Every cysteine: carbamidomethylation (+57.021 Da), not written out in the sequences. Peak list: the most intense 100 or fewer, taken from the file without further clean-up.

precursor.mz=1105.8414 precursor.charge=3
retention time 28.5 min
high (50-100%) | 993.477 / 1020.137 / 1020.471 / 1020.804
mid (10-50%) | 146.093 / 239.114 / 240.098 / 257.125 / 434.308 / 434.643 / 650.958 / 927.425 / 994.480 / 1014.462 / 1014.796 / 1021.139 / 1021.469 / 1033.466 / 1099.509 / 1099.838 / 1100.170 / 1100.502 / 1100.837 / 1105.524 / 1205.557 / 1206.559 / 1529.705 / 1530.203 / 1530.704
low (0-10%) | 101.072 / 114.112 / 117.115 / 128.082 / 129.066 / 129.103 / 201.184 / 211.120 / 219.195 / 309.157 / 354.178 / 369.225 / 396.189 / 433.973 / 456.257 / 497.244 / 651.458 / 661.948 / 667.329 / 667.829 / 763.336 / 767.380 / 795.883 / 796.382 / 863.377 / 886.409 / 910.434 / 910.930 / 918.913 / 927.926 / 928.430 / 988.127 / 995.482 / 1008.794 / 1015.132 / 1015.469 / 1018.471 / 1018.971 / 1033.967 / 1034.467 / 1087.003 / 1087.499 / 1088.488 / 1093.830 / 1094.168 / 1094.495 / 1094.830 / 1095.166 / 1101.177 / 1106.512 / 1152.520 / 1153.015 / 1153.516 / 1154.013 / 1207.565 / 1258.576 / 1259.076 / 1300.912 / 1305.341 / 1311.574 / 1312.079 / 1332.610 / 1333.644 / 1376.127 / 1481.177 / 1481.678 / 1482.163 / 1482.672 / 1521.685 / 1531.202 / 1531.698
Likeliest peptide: QQPPNSFSQQHSETQGAEKPDPESSHSPPR at M+1 [probable]
Mods: none
Chemical formula: C138H208N44O52
Theoretical neutral mass: 3313.4984 Da
Share of listed intensity explained: 71%
Backbone bonds with an ion: 15 of 29
What each peak is:
- 1020.471: y28^3 M+1
- 1020.804: y28^3 M+2
- 1020.137: y28^3
- 993.477: y9
- 1205.557: y11
- 1100.170: p-NH3^3 M+1
- 1021.139: y28^3 M+3
- 1099.838: p-NH3^3
- 994.480: y9 M+1
- 1530.203: y28^2 M+1
- 1100.502: p-NH3^3 M+2
- 1206.559: y11 M+1
- 1100.837: p-NH3^3 M+3
- 1530.704: y28^2 M+2
- 239.114: b2-H2O
- 1529.705: y28^2
- 240.098: b2-NH3
- 1099.509: p-H2O^3
- 257.125: b2
- 1014.462: b9
- 1481.678: y27^2 M+1
- 369.225: y3
- 1153.015: b21-NH3^2
- 129.066: int GA
- 1531.202: y28^2 M+3
- 1259.076: y23^2 M+1
- 667.329: y12^2
- 1153.516: b21-NH3^2 M+1
- 1207.565: y11 M+2
- 995.482: y9 M+2
- 767.380: y7
- 910.434: y17^2
- 497.244: y9^2
- 667.829: y12^2 M+1
- 309.157: int PPN
- 1333.644: y12
- 354.178: b3
- 1087.499: y20^2 M+1
- 456.257: y4
- 1087.003: y20^2
- 396.189: int PPNS
- 101.072: a1
- 1152.520: b21-H2O^2
- 1258.576: y23^2
- 1018.471: y19^2
- 796.382: y15^2 M+1
- 1015.469: b9 M+1
- 1154.013: b21-NH3^2 M+2
- 910.930: y17^2 M+1
- 1481.177: y27^2
- 795.883: y15^2
- 886.409: b8
- 1018.971: y19^2 M+1

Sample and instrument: Source organism: Homo sapiens. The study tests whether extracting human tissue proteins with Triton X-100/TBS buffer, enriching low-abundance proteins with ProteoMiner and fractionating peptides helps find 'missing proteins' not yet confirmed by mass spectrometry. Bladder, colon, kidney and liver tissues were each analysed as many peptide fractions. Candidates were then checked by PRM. Conditions of this sample: material: kidney tissue; method: LC-MS/MS, Q Exactive HF. Cleaved with trypsin. Ions fragmented via HCD.